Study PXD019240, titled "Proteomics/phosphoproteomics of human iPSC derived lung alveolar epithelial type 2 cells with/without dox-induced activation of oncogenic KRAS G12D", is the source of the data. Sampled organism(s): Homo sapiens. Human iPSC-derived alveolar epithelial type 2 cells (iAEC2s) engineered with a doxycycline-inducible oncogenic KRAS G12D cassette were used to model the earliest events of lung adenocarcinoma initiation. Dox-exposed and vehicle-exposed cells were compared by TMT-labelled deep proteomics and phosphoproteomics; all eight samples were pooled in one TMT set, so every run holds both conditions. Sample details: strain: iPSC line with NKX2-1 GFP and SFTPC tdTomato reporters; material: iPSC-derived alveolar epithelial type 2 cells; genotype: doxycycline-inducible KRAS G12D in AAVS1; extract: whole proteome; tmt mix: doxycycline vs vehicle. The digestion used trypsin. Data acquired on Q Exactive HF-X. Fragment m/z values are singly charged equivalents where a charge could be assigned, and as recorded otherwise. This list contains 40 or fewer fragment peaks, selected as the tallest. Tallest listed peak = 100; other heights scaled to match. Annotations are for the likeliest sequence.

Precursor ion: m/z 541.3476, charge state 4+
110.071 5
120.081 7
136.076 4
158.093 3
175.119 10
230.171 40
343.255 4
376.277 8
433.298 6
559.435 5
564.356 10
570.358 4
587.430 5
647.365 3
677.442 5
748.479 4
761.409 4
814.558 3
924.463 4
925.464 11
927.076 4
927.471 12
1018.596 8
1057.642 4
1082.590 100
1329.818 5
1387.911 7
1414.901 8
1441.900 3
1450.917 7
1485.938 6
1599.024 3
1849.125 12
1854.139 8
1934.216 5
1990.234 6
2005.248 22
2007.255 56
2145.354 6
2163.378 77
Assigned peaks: y1 +K[+229.1629] at 376.277, y3 +TS at 564.356, y4 +L at 677.442, y5 +A at 748.479, b1 +[+229.1629]-K[+229.1629] at 587.430, b3 +LN at 814.558, b5 +EN at 1057.642, b6 +K[+229.1629] at 1414.901, b7 +A at 1485.938, b8 +L at 1599.024, a1 at 559.435, intact tag at 230.171
Candidates:
- [+229.1629]-K[+229.1629]LNENK[+229.1629]ALTSK[+229.1629] [good]
Modifications: a TMT 6/10/11-plex tag on the N-terminus, a TMT 6/10/11-plex tag on K1, a TMT 6/10/11-plex tag on K6 and a TMT 6/10/11-plex tag on K11; Formula: C85[13C]16H176N20[15N]4O26; Theoretical neutral mass: 2161.3606 Da; Precursor error: +0.3 ppm; Intensity explained: 20%; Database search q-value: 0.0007; Source protein: Cysteine-rich PDZ-binding protein (CRIPT, Q9P021); Protein positions: 33-43; Protein's organism: Homo sapiens; Observed mass: 2161.361 Da